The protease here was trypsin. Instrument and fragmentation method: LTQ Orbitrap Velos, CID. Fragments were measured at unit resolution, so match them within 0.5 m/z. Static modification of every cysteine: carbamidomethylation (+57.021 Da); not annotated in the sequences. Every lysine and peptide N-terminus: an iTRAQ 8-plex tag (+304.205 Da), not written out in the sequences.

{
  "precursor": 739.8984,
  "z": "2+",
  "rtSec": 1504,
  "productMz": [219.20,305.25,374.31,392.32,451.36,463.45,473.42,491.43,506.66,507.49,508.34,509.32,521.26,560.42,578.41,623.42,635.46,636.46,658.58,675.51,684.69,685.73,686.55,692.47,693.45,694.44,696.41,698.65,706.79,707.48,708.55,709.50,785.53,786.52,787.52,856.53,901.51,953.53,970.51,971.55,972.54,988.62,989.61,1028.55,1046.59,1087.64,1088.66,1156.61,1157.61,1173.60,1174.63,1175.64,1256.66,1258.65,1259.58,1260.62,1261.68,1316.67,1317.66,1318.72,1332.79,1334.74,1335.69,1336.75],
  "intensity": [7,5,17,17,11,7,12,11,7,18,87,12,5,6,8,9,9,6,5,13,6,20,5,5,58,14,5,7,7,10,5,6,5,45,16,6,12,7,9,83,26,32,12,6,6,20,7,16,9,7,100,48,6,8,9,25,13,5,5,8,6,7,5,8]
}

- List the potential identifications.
  SVSDYDGK
Match confidence: high

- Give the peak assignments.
  y2 at 508.34, b6 at 971.55, b4 at 693.45, y4 at 786.52, y6 at 988.62, b6 13C at 972.54, y7 at 1087.64, b1 at 392.32, y4 13C at 787.52, b4 13C at 694.44, b4-H2O at 675.51, b2-H2O at 473.42, y5 at 901.51, y2 13C at 509.32, y6 13C at 989.61, y1 at 451.36, b2 at 491.43, y3 at 623.42, y6-H2O at 970.51, b3 at 578.41, y7 13C at 1088.66, a2 at 463.45, b6-H2O at 953.53, b5 at 856.53, b7 at 1028.55, b3-H2O at 560.42

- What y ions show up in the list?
  y1, y2, y3, y4, y5, y6 and y7.

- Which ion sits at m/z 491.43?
  m/z 491.43 is identified as b2, representing the first 2 residues (SV), charge 1+.

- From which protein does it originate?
  Protein disulfide-isomerase (P4hb, P04785, Rattus norvegicus), residues 266 to 273.

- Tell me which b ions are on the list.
  b1, b2, b3, b4, b5, b6 and b7.